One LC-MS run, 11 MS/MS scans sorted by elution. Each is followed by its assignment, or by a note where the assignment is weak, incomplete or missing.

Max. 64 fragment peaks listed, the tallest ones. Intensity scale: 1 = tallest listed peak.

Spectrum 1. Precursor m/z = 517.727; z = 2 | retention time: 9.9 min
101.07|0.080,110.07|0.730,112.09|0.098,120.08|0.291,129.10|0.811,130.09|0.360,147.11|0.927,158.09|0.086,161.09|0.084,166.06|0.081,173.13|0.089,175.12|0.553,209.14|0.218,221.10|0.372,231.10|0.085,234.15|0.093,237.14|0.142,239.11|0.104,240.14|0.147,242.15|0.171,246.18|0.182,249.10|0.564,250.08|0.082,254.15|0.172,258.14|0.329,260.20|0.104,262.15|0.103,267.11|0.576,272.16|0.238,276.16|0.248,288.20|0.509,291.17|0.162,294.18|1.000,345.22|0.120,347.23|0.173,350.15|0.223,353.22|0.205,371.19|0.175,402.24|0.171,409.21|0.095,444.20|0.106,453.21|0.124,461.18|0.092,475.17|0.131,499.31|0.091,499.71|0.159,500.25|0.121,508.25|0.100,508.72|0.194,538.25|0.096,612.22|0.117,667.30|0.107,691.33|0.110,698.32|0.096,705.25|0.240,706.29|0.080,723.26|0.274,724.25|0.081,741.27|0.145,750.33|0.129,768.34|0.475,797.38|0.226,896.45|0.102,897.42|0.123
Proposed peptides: {"EHTEEDFK": "99%"}
Protein match: Large ribosomal subunit protein mL48 (MRPL48, Q96GC5); Organism: Homo sapiens; Order not fixed by the main ion series: none
Fragment ions:
* 294.18 = y2
* 147.11 = y1
* 129.10 = y1-H2O
* 110.07 = immonium H
* 267.11 = b2
* 768.34 = y6
* 130.09 = y1-NH3
* 120.08 = immonium F
* 723.26 = b6-H2O
* 350.15 = b3-H2O
* 508.72 = precursor-H2O++
* 741.27 = b6
* 475.17 = int TEED
* 750.33 = y6-H2O
* 453.21 = y7++
* 667.30 = y5
* 444.20 = y7-H2O++
* 239.11 = a2
* 538.25 = y4
* 409.21 = y3
* 231.10 = int TE

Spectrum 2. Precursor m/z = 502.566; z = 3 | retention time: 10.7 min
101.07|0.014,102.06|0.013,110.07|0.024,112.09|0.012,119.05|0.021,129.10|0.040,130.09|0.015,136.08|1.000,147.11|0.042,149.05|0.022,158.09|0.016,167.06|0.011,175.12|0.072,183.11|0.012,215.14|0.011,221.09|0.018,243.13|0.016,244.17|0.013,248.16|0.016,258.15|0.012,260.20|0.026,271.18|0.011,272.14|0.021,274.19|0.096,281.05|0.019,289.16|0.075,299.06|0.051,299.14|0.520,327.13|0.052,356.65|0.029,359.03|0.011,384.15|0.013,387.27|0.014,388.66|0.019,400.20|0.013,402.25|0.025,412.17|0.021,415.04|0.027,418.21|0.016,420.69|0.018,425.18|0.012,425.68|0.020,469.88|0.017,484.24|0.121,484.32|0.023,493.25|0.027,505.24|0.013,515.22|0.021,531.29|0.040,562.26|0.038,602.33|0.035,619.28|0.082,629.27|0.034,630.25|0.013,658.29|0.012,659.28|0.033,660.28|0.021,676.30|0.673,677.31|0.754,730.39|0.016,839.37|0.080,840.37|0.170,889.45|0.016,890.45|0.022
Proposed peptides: {"RDQDNM[Oxidation]QAELNR": "90%"}
Protein match: Kinesin-1 heavy chain (KIF5B, P33176); Organism: Homo sapiens; Order not fixed by the main ion series: R1-D2
Fragment ions:
* 289.16 = y2
* 175.12 = y1
* 531.29 = y4
* 602.33 = y5
* 629.27 = b5
* 402.25 = y3
* 272.14 = b2
* 515.22 = b4
* 388.66 = b6++
* 730.39 = y6
* 158.09 = y1-NH3
* 101.07 = immonium Q
* 400.20 = b3
* 102.06 = immonium E
* 112.09 = immonium R-NH3

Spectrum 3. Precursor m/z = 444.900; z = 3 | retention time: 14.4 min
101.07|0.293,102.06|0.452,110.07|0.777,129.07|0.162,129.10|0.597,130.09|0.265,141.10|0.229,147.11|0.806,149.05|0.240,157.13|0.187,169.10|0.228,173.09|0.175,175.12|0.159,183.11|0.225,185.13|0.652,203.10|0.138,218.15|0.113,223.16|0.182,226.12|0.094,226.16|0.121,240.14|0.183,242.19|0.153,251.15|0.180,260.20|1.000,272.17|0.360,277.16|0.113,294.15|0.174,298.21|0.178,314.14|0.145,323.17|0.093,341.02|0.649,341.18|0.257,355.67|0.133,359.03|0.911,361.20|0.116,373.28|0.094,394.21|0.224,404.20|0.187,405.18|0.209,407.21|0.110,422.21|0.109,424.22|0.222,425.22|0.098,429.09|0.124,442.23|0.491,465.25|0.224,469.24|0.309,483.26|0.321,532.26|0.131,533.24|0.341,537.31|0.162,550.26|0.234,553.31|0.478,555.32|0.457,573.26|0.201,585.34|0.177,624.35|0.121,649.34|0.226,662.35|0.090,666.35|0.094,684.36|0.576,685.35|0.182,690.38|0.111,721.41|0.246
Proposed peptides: {"KPDTIEVQQM[Oxidation]K": "99%"}
Order not fixed by the main ion series: K1-P2
Fragment ions:
* 147.11 = y1
* 129.10 = y1-H2O
* 684.36 = b6
* 442.23 = b4
* 555.32 = b5
* 102.06 = immonium E
* 533.24 = y4-NH3
* 101.07 = immonium Q
* 130.09 = y1-NH3
* 341.18 = b3
* 550.26 = y4
* 649.34 = y5
* 424.22 = b4-H2O
* 405.18 = y3-NH3
* 404.20 = y3-H2O
* 585.34 = y5-CH4SO
* 294.15 = y2
* 537.31 = b5-H2O
* 314.14 = int PDT
* 532.26 = y4-H2O
* 226.16 = b2
* 422.21 = y3
* 666.35 = b6-H2O
* 323.17 = b3-H2O
Probably mixed in: GAPAAATAPAPTAHK/3 at m/z 444.58, with b2 129.07, b3 226.12, y5 553.31, y6 624.35, y7 721.41

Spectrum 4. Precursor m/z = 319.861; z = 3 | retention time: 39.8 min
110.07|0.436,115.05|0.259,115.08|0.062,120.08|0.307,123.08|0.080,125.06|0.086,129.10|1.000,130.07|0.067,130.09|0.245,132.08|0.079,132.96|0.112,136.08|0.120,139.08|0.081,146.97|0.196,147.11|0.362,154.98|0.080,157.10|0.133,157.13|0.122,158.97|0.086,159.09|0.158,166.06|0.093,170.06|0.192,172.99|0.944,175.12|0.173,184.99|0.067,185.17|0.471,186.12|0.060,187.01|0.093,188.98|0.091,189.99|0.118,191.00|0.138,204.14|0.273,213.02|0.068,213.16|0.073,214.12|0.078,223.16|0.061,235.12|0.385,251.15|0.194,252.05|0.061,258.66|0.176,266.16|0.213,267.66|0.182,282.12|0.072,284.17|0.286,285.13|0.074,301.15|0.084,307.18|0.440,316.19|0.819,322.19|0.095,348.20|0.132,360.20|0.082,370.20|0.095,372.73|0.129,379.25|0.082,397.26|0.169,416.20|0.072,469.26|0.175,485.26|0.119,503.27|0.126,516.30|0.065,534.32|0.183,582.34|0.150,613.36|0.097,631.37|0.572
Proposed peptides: {"NVLELEIK": "85%"}
Protein match: Transcription initiation factor TFIID subunit 2 (TAF2, Q6P1X5); Organism: Homo sapiens; Order not fixed by the main ion series: N1-V2, E4-I7
Fragment ions:
* 129.10 = y1-H2O
* 316.19 = y5++
* 631.37 = y5
* 307.18 = y5-H2O++
* 147.11 = y1
* 130.09 = y1-NH3
* 372.73 = y6++
* 485.26 = int LELE
* 613.36 = y5-H2O
* 214.12 = b2
* 186.12 = a2

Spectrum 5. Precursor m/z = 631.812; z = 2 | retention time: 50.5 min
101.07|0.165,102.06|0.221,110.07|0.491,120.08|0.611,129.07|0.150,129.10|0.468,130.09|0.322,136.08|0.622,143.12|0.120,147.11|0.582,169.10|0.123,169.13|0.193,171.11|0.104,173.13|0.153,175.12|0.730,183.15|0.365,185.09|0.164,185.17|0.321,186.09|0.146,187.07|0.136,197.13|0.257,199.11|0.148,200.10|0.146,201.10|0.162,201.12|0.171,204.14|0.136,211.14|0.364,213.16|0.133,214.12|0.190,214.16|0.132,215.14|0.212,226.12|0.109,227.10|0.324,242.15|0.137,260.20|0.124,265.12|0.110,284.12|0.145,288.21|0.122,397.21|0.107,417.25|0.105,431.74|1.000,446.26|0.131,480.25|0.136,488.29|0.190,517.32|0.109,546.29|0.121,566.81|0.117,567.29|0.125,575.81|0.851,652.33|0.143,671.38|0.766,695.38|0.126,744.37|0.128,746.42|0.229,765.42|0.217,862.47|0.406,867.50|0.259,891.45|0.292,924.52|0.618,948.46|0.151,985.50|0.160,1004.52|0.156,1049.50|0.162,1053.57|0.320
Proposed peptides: {"VNTGFLM[Oxidation]SSYK": "99%"}
Protein match: Arpin (ARPIN, Q7Z6K5); Organism: Homo sapiens; Order not fixed by the main ion series: V1-N2, G4-F5, L6-S8, S9-Y10
Fragment ions:
* 136.08 = immonium Y
* 120.08 = immonium F
* 147.11 = y1
* 129.10 = y1-H2O
* 130.09 = y1-NH3
* 214.12 = b2
* 1049.50 = y9
* 985.50 = y9-CH4SO
* 948.46 = y8
* 744.37 = y6
* 397.21 = y3

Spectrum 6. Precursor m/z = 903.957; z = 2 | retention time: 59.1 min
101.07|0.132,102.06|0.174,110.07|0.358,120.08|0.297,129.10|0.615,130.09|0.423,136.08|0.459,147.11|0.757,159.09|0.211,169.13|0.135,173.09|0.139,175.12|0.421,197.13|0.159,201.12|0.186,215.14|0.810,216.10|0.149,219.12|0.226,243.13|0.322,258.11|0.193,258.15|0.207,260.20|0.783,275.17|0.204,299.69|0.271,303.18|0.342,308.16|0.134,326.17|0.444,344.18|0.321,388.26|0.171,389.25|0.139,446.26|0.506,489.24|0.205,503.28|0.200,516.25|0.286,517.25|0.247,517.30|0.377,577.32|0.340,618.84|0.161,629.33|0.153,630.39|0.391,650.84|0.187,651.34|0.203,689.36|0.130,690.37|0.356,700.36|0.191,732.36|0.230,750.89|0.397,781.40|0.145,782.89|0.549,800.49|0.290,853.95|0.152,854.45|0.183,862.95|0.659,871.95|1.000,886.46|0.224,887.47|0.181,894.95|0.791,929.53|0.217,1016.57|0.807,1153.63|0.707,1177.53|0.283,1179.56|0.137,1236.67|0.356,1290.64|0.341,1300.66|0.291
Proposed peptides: {"EITYM[Oxidation]HSEGILAGELK": "99%"}
Order not fixed by the main ion series: E1-I2, G9-I10, G13-E14
Fragment ions:
* 871.95 = precursor-CH4SO++
* 215.14 = a2
* 1016.57 = y10
* 894.95 = precursor-H2O++
* 260.20 = y2
* 147.11 = y1
* 1153.63 = y11
* 129.10 = y1-H2O
* 782.89 = y14++
* 446.26 = y4
* 136.08 = immonium Y
* 326.17 = b3-H2O
* 130.09 = y1-NH3
* 750.89 = y14-CH4SO++
* 630.39 = y6
* 517.30 = y5
* 110.07 = immonium H
* 1236.67 = y12-CH4SO
* 577.32 = y11++
* 243.13 = b2
* 344.18 = b3
* 1300.66 = y12
* 800.49 = y8
* 1177.53 = b10
* 732.36 = y13++
* 929.53 = y9
* 489.24 = b4-H2O
* 651.34 = y12++ iso1
* 258.11 = int AGE
* 700.36 = y13-CH4SO++
* 650.84 = y12++
* 102.06 = a1
* 618.84 = y12-CH4SO++

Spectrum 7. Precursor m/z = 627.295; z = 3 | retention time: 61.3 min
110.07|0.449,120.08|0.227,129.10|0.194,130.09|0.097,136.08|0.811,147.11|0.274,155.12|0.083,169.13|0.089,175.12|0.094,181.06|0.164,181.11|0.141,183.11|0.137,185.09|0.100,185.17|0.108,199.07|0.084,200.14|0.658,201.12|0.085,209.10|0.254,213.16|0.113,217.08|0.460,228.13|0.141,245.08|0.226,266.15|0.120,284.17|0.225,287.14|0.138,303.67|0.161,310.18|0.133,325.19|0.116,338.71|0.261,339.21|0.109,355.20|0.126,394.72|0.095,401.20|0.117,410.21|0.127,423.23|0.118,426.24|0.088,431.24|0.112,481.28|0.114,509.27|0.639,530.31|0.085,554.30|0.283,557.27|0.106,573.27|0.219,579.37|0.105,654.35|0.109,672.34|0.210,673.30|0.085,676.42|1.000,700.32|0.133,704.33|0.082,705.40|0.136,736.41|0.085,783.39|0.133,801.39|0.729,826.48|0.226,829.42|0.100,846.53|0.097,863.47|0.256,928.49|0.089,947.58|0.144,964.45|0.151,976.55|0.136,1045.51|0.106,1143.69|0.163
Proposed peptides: {"DEPSVAAM[Oxidation]VYPFTGDHK": "90%"}
Protein match: ATP-citrate synthase (ACLY, P53396); Organism: Homo sapiens; Order not fixed by the main ion series: D1-E2, P3-V9, T13-D15
Fragment ions:
* 136.08 = immonium Y
* 801.39 = y7
* 217.08 = a2
* 110.07 = immonium H
* 147.11 = y1
* 120.08 = immonium F
* 245.08 = b2
* 284.17 = y2
* 573.27 = int PSVAAM[Oxidation]
* 129.10 = y1-H2O
* 964.45 = y8
* 783.39 = y7-H2O
* 355.20 = int PSVA
* 401.20 = y7++
* 557.27 = y5
* 1045.51 = y9-H2O
* 130.09 = y1-NH3
* 426.24 = int PSVAA
* 704.33 = y6
Probably mixed in: NLPPSGAVPVTGIPPHVVK/3 at m/z 627.04, with b2 228.13, b3 325.19, b5 509.27, y5 579.37, y6 676.42, y8 846.53, y11 1143.69

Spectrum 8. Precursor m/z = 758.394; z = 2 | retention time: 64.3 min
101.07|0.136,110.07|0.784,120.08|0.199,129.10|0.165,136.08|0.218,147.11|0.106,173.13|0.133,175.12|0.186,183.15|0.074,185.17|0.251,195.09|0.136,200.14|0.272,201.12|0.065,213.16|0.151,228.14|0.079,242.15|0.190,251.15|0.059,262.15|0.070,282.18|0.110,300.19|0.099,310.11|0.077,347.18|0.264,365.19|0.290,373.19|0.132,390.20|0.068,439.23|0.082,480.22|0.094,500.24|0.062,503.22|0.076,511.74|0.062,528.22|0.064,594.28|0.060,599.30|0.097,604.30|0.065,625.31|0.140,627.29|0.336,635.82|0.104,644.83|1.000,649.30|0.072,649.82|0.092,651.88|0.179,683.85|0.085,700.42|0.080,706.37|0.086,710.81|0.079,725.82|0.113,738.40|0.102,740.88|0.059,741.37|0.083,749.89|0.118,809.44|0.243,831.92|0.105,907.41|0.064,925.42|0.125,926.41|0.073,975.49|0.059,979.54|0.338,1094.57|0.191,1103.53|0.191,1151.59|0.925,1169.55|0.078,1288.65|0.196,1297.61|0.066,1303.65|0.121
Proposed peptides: {"NLHGDGIALWYTR": "99%"}
Protein match: Vesicular integral-membrane protein VIP36 (LMAN2, Q12907); Organism: Homo sapiens; Order not fixed by the main ion series: N1-L2, G6-I7, Y11-T12
Fragment ions:
* 644.83 = y11++
* 1151.59 = y10
* 110.07 = immonium H
* 979.54 = y8
* 365.19 = b3
* 200.14 = a2
* 347.18 = b3-H2O
* 809.44 = y6
* 136.08 = immonium Y
* 1288.65 = y11
* 1094.57 = y9
* 242.15 = int GIA
* 175.12 = y1
* 625.31 = y4
* 195.09 = int HG
* 635.82 = y11-H2O++
* 738.40 = y5
* 439.23 = y3
* 228.14 = b2
* 310.11 = int HGD
* 251.15 = int LH

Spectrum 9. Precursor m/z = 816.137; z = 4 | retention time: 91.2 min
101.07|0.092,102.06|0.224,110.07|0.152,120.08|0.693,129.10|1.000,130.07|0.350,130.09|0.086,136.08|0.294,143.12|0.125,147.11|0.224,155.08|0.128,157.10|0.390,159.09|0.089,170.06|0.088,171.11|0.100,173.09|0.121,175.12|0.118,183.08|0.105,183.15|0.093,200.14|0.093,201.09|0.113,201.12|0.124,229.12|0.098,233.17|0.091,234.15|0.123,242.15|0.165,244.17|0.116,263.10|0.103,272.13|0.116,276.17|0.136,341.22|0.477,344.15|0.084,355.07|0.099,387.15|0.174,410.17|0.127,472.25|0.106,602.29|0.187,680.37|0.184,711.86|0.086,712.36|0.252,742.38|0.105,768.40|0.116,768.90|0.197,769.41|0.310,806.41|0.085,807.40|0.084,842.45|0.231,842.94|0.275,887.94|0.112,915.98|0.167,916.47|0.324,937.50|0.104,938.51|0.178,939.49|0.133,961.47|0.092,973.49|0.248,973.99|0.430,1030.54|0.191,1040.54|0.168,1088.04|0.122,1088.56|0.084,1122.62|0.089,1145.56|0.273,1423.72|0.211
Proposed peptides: {"AALM[Oxidation]FANAEEEFFYEEQGKPEVLGGPDTR": "90%"}
Order not fixed by the main ion series: A1-F12, E15-K19, E21-L23, G24-D27
Fragment ions:
* 120.08 = immonium F
* 136.08 = immonium Y
* 102.06 = immonium E
* 602.29 = y6
* 1040.54 = y10
* 276.17 = y2
* 175.12 = y1
* 887.94 = y16++
* 472.25 = y9++
* 961.47 = y17++
* 101.07 = immonium Q
* 806.41 = y15++
Probably mixed in: GVDDLDFFIGDEAIEKPTYATK/3 at m/z 815.41, with y1 147.11, b2 157.10, b3 272.13, b4 387.15, y6 680.37, y8 937.50

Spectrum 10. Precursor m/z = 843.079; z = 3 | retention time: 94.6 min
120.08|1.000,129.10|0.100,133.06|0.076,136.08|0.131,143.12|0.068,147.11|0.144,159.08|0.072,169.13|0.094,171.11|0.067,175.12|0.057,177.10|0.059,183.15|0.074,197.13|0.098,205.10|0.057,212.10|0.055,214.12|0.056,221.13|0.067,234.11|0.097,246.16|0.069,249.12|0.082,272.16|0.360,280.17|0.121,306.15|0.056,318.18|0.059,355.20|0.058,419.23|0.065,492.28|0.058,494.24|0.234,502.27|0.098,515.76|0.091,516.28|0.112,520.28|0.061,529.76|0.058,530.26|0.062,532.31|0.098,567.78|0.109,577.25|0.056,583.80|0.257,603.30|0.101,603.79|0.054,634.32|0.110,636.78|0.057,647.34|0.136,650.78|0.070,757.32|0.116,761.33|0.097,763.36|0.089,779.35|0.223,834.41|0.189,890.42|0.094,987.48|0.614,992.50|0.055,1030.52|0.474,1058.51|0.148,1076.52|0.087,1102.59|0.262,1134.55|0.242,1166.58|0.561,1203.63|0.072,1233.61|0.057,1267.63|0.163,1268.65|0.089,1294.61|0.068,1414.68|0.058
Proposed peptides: {"GIGM[Oxidation]GM[Oxidation]TVPISFAVFPNEDGSLQK": "90%"}
Protein match: Heme-binding protein 1 (HEBP1, Q9NRV9); Organism: Homo sapiens; Order not fixed by the main ion series: G1-I2, G3-V8, P9-S11, F12-A13, N17-E18, G20-Q23
Fragment ions:
* 120.08 = immonium F
* 987.48 = y9
* 1134.55 = y10
* 494.24 = y9++
* 779.35 = b8
* 1058.51 = b11-H2O
* 147.11 = y1
* 647.34 = y6
* 516.28 = int PISFA
* 567.78 = y10++
* 129.10 = y1-H2O
* 532.31 = y5
* 761.33 = b8-H2O
* 890.42 = y8
* 1076.52 = b11
* 143.12 = a2
* 171.11 = b2
* 318.18 = int FAV
* 1233.61 = y11
* 306.15 = int SFA
Probably mixed in: TGLFTPDM[Oxidation]AFETIVK/2 at m/z 843.43, with b2 159.08, b3 272.16, b4 419.23, b5 520.28, y10 1166.58, y11 1267.63

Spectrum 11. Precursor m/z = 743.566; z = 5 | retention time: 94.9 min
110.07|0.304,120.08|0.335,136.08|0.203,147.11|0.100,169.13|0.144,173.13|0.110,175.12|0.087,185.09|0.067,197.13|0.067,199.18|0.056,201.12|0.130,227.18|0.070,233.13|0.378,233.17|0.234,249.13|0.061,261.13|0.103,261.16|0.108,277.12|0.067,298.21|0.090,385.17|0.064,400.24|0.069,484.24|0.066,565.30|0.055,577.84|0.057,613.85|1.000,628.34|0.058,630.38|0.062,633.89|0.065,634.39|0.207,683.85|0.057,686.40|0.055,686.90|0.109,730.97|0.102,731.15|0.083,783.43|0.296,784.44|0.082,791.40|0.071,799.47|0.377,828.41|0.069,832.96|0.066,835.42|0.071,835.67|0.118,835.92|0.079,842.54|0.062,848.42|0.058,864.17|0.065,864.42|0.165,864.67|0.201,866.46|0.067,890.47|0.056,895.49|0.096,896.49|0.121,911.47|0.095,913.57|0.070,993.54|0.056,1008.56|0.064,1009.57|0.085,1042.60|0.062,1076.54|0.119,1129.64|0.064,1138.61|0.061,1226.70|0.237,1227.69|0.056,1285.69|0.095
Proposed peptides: {"M[Oxidation]LDSGADYLHLDVM[Oxidation]DGHFVPNITFGHPVVESLR": "60%"}
Fragment ions:
* 233.13 = a2
* 799.47 = y7
* 120.08 = immonium F
* 110.07 = immonium H
* 783.43 = y14++
* 136.08 = immonium Y
* 261.13 = b2
* 911.47 = y24+++
* 175.12 = y1
* 400.24 = y7++
* 197.13 = b2-CH4SO
* 832.96 = y15++

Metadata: The material is from Homo sapiens. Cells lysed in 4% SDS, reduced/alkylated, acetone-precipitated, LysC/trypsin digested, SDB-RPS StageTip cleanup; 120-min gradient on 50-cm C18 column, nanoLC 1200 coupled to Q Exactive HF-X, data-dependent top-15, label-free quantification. Conditions of this sample: strain: U-2 OS; material: cells. Proteins were proteolysed with trypsin. Fragmentation = HCD.